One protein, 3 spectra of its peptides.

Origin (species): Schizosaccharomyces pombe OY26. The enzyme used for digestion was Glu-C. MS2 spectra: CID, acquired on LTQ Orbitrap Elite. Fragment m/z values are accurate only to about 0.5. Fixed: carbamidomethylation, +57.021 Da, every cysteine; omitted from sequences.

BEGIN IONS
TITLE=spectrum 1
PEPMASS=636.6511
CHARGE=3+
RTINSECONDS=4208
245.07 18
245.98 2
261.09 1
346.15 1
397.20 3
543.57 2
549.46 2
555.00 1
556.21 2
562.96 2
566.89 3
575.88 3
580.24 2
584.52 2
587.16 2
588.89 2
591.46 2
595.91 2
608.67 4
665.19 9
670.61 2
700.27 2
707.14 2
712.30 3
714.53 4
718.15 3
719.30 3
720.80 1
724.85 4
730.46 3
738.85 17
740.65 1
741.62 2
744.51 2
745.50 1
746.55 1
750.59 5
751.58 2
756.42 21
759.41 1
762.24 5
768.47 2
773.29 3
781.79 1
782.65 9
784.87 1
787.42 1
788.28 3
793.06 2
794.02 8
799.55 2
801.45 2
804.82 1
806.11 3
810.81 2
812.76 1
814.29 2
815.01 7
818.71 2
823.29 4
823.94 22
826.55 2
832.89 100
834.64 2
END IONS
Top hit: YTKSNAKFSSTIFSTPE, 0.99
What each peak is: 245.07 y2, 580.24 y5, 665.19 b6, 738.85 b13^2+, 832.89 b15^2+

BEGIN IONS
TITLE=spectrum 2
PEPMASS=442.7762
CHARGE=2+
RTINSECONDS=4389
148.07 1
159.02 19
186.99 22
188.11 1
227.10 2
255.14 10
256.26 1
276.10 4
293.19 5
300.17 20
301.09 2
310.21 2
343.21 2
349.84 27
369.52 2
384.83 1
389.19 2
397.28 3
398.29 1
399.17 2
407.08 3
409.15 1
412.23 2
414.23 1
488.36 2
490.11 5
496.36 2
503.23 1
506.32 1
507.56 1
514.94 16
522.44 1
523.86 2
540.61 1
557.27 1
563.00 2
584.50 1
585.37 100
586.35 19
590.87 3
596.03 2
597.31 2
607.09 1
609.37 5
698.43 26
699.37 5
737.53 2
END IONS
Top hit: SVIPVIKE, 0.99
What each peak is: 159.02 a2, 186.99 b2, 276.10 y2, 293.19 y5^2+, 300.17 b3, 349.84 y6^2+, 389.19 y3, 397.28 b4, 488.36 y4, 585.37 y5, 586.35 y5 isotope, 609.37 b6, 698.43 y6, 699.37 y6 isotope, 737.53 b7

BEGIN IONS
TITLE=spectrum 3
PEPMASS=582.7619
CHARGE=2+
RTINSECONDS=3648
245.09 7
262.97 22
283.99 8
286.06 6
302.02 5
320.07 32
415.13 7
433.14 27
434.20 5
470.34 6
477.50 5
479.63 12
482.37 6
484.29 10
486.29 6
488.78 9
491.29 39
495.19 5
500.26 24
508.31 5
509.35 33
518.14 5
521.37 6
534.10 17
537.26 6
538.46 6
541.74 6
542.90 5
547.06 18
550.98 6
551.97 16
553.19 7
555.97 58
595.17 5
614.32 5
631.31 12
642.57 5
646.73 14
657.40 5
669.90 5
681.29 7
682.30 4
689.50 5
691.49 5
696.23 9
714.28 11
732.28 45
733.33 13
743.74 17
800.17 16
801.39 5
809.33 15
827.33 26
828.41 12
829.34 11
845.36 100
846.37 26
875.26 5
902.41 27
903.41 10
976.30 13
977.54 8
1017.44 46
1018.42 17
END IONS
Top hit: STTGHFTIGDE, 0.99
What each peak is: 245.09 y2-H2O, 262.97 y2, 302.02 y3-H2O, 320.07 y3, 415.13 y4-H2O, 433.14 y4, 434.20 y4 isotope, 484.29 b5, 488.78 y9^2+, 509.35 b10^2+, 534.10 y5, 631.31 b6, 681.29 y6, 714.28 b7-H2O, 732.28 b7, 733.33 b7 isotope, 827.33 b8-H2O, 828.41 b8-H2O isotope, 845.36 b8, 846.37 b8 isotope, 875.26 y8, 902.41 b9, 903.41 b9 isotope, 976.30 y9, 1017.44 b10, 1018.42 b10 isotope

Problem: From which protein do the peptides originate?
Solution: Probable hydroxyacylglutathione hydrolase glo2 (glo2, Q9UT36).

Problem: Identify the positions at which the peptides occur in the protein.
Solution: SVIPVIKE (40-47), YTKSNAKFSSTIFSTPE (180-196), STTGHFTIGDE (209-219).

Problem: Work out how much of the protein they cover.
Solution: 14% of the sequence (36 out of 256 residues).